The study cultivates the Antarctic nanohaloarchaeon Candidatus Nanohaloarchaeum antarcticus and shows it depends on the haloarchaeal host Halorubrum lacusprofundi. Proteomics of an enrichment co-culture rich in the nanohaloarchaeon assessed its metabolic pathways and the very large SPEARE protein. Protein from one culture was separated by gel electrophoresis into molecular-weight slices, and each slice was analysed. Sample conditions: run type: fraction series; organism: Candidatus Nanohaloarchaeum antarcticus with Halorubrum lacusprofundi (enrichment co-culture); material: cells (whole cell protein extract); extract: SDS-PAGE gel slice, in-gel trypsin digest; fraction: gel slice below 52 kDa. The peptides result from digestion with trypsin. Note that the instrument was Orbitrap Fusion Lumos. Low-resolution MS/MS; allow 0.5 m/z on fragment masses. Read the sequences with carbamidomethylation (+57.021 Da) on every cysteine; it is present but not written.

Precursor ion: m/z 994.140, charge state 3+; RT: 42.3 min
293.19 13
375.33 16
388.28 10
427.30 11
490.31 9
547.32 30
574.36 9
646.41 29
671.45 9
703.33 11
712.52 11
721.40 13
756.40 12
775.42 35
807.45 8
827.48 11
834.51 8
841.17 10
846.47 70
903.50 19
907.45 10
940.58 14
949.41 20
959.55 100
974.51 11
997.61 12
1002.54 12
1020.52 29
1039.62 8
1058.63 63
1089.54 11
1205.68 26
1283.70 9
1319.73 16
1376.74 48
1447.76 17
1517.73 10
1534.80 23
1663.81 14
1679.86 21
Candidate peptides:
1) EYIADELDAPTVESAGNFVLAEVGDAER (high, 99%)
Calculated mass: 2979.3985 Da
Cleavages seen: 19 of 27
Observed mass: 2979.398 Da
Peak annotations:
293.19 → b2+
375.33 → y3+
388.28 → b3-H2O+ or y7++
490.31 → y4+
547.32 → y5+
574.36 → b5-H2O+
646.41 → y6+
703.33 → b6-H2O+
721.40 → b6+
775.42 → y7+
834.51 → b7+
846.47 → y8+
949.41 → b8+
959.55 → y9+
1002.54 → b9-H2O+ or b19-H2O++
1020.52 → b9+
1058.63 → y10+
1089.54 → a10+
1205.68 → y11+
1319.73 → y12+
1376.74 → y13+
1447.76 → y14+
1534.80 → y15+
1663.81 → y16+